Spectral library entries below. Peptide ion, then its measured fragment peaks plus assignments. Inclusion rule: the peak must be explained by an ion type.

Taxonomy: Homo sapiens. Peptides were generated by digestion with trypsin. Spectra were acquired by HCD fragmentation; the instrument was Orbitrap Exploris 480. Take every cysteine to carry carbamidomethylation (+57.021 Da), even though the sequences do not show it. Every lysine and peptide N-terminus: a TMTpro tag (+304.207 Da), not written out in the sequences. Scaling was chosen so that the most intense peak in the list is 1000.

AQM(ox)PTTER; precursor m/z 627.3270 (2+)
112.0867 : 17 [imm. R-NH3]
158.0921 : 25 [y1-NH3]
175.1185 : 183 [y1]
287.1342 : 14 [y2-NH3]
304.1607 : 17 [y2]
305.2138 : 35 [whole tag]
348.2560 : 21 [a1]
376.2510 : 66 [b1]
388.1818 : 27 [y3-NH3]
405.2080 : 22 [y3]
476.3142 : 60 [a2]
504.3092 : 74 [b2]
586.2824 : 22 [y5-NH3]
587.3461 : 62 [b3-CH4SO]
595.3271 : 1000 [p-CH4SO^2]
603.3083 : 60 [y5]
651.3441 : 46 [b3]
686.3459 : 29 [y6-CH4SO]
785.4459 : 21 [b5-CH4SO]
814.4031 : 36 [y7-CH4SO]
How sure: confident

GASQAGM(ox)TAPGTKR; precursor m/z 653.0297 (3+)
175.1185 : 142 [y1]
305.2140 : 41 [whole tag]
362.2352 : 63 [b1]
423.2610 : 34 [y5-NH3^2]
433.2717 : 68 [b2]
467.2924 : 167 [y6^2]
517.8163 : 33 [y7^2]
520.3039 : 69 [b3]
620.3697 : 28 [a4]
631.6965 : 1000 [p-CH4SO^3]
647.3578 : 30 [p-NH3^3]
648.3607 : 151 [b4]
719.3984 : 107 [b5]
776.4190 : 116 [b6]
845.5155 : 143 [y5-NH3]
862.5407 : 288 [y5]
882.9766 : 47 [b13-H2O^2]
933.5776 : 83 [y6]
960.5012 : 28 [b8-CH4SO]
1031.5425 : 49 [b9-CH4SO]
1034.6252 : 66 [y7]
1117.6637 : 38 [y8-CH4SO]
1174.6847 : 126 [y9-CH4SO]
1245.7224 : 68 [y10-CH4SO]
1578.8285 : 68 [y13-NH3]
How sure: confident

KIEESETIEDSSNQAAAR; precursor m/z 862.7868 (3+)
175.1186 : 1000 [y1]
305.2139 : 524 [whole tag]
369.2605 : 177 [b1^2]
490.3235 : 349 [b3^2]
554.8441 : 154 [b4^2]
598.3616 : 198 [b5^2]
662.8822 : 421 [b6^2]
704.4011 : 244 [b7-H2O^2]
713.4066 : 414 [b7^2]
804.3942 : 892 [y8]
856.7837 : 135 [p-H2O^3]
857.1163 : 232 [p-NH3^3]
919.4220 : 331 [y9]
935.5023 : 153 [b11^2]
1048.4623 : 488 [y10]
1161.5503 : 380 [y11]
1262.5952 : 295 [y12]
1391.6385 : 197 [y13]
1478.6716 : 208 [y14]
1607.7120 : 229 [y15]
How sure: confident

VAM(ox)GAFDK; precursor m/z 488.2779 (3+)
120.0805 : 1000 [imm. F]
305.2137 : 375 [whole tag]
376.2874 : 99 [a1]
404.2820 : 328 [b1]
451.3188 : 553 [y1]
475.3188 : 733 [b2]
566.3456 : 534 [y2]
615.3767 : 131 [b4-CH4SO]
679.3757 : 498 [b4]
686.4142 : 90 [b5-CH4SO]
713.4135 : 310 [y3]
750.4128 : 158 [b5]
How sure: confident

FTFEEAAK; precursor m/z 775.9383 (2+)
120.0806 : 183 [imm. F]
249.1228 : 71 [internal TF]
305.2136 : 750 [whole tag]
424.2874 : 323 [a1]
451.3188 : 1000 [y1]
452.2816 : 745 [b1]
522.3555 : 471 [y2]
535.3184 : 71 [b2-H2O]
553.3298 : 410 [b2]
593.3928 : 494 [y3]
672.4017 : 97 [a3]
700.3987 : 281 [b3]
722.4370 : 340 [y4]
766.9348 : 99 [p-H2O^2]
801.4437 : 157 [a4]
829.4406 : 594 [b4]
851.4774 : 286 [y5]
930.4864 : 134 [a5]
958.4815 : 845 [b5]
998.5450 : 291 [y6]
1029.5188 : 615 [b6]
1099.5966 : 406 [y7]
1100.5505 : 405 [b7]
How sure: confident